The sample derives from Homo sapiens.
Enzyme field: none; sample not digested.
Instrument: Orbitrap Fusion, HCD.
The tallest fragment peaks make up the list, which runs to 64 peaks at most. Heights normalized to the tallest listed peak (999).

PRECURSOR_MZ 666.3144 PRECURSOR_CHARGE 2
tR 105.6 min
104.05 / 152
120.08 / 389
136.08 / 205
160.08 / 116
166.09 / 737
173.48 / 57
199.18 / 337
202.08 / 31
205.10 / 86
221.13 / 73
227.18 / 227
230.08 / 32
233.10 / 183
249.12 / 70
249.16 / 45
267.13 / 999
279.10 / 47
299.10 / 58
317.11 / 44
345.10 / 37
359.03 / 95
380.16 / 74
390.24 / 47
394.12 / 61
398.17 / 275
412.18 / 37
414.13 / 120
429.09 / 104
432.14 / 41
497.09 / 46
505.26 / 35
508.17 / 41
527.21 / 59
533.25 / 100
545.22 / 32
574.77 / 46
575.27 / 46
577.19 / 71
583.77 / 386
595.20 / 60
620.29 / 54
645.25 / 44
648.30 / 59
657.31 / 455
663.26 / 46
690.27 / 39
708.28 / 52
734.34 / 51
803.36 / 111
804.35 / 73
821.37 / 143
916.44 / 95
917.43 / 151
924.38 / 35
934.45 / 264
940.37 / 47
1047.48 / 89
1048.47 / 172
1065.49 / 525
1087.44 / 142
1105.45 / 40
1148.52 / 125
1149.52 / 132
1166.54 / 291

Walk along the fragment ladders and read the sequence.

The precursor appears at m/z 666.3144 with charge 2+; its neutral mass is 1330.614 Da.

Reading the y ions from the C-terminus, with water plus a proton (19.018) as the start:
y1 166.09: +147.07 = F
y2 267.13: +101.04 = T
y3 398.17: +131.04 = M
y? 1105.45: +707.28 = an open gap
What is left from the last y ion to MH+: 226.17 = maybe L/I + L/I

b ladder, starting at 1.007 for a proton, read from the N-terminus:
b2 227.18: +226.17 = maybe L/I + L/I
b3 390.24: +163.06 = Y
b4 505.26: +115.02 = D
b5 620.29: +115.03 = D
b6 734.34: +114.05 = N
b7 821.37: +87.03 = S
b8 934.45: +113.08 = L/I
b9 1065.49: +131.04 = M
b10 1166.54: +101.05 = T
Remaining mass between the last b ion and MH+ - H2O: 147.07 = F

Reading, N- to C-terminus: (226.17 Da)YDDNSLMTF (unresolved stretches are given as masses). Each L may be isoleucine.

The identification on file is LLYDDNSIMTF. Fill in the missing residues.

226.17: LL, 226.168 by calculation
Total: 1330.612 Da calculated, 1330.614 Da from the precursor.

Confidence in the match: 0.99
Annotated peaks: Imm-M at 104.05; Imm-F at 120.08; Imm-Y at 136.08; y1 at 166.09; a2 at 199.18; NS internal at 202.08; MT-CO internal at 205.10; b2 at 227.18; DN internal at 230.08; MT internal at 233.10; y2-H2O at 249.12; y2 at 267.13; YD internal at 279.10; DNS-H2O internal at 299.10; DNS internal at 317.11; DDN internal at 345.10; y3-H2O at 380.16; b3 at 390.24; YDD internal at 394.12; y3 at 398.17; DDNS internal at 432.14; b4 at 505.26; YDDN internal at 508.17; b5 at 620.29; p-H2O++ at 657.31; b6 at 734.34; b7-H2O at 803.36; b7-NH3 at 804.35; b7 at 821.37; b8-H2O at 916.44; b8-NH3 at 917.43; y8-H2O at 924.38; b8 at 934.45; b9-H2O at 1047.48; b9-NH3 at 1048.47; b9 at 1065.49; y9-H2O at 1087.44; y9 at 1105.45; b10-H2O at 1148.52; b10-NH3 at 1149.52; b10 at 1166.54